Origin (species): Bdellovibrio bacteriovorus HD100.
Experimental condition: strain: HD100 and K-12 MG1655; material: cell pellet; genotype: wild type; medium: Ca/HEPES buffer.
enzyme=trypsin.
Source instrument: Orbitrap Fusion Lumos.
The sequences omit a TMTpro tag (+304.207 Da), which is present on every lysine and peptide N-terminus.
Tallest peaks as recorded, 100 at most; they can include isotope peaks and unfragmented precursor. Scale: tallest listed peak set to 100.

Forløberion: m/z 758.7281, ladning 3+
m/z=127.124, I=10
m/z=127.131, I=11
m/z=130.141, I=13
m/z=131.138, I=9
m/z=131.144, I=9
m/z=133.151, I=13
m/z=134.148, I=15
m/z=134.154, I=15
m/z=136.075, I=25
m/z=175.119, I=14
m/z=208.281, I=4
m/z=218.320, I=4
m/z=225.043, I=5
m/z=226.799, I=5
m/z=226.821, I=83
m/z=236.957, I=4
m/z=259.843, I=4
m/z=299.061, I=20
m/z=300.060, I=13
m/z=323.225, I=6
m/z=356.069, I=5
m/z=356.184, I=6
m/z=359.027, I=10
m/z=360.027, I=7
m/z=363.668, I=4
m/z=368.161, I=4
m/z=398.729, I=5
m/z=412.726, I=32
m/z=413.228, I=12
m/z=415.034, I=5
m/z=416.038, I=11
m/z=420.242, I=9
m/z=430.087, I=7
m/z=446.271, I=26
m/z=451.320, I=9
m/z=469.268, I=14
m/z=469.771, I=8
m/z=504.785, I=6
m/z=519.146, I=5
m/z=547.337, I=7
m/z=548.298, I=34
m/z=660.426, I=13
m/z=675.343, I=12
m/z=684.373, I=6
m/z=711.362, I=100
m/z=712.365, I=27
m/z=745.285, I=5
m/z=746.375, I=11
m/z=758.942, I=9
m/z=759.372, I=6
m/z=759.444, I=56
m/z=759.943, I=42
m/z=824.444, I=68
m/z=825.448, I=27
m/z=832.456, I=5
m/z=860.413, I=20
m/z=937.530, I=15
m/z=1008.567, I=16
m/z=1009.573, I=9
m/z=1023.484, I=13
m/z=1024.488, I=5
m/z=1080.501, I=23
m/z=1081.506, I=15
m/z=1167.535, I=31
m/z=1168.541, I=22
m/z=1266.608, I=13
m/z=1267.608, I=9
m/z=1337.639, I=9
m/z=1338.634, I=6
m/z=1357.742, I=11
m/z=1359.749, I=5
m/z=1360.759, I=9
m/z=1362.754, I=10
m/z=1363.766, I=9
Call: DQYILAVSGYNANDSAIR, probability 99%
Modified residues: only the fixed ones; Monoisotopic mass: 2273.1613 Da; Cleavages seen: 14 of 17; Organism: Bdellovibrio bacteriovorus; Precursor neutral mass: 2273.162 Da; Residues whose order the peaks leave open: N13-D14, S15-I17
Fragment annotation: 711.362 -> b(3) | 824.444 -> b(4) | 548.298 -> b(2) | 1167.535 -> y(11) | 712.365 -> b(3) isotope | 825.448 -> b(4) isotope | 446.271 -> y(4) | 136.075 -> immonium Y | 1080.501 -> y(10) | 1168.541 -> y(11) isotope | 860.413 -> y(8) | 1008.567 -> b(6) | 937.530 -> b(5) | 1081.506 -> y(10) isotope | 134.148 -> reporter ion | 134.154 -> reporter ion | 175.119 -> y(1) | 130.141 -> reporter ion | 1023.484 -> y(9) | 133.151 -> reporter ion | 1266.608 -> y(12) | 675.343 -> y(6) | 746.375 -> y(7) | 127.131 -> reporter ion | 127.124 -> reporter ion | 1337.639 -> y(13) | 1009.573 -> b(6) isotope | 1267.608 -> y(12) isotope | 420.242 -> b(1) | 131.144 -> reporter ion | 131.138 -> reporter ion | 1338.634 -> y(13) isotope | 1024.488 -> y(9) isotope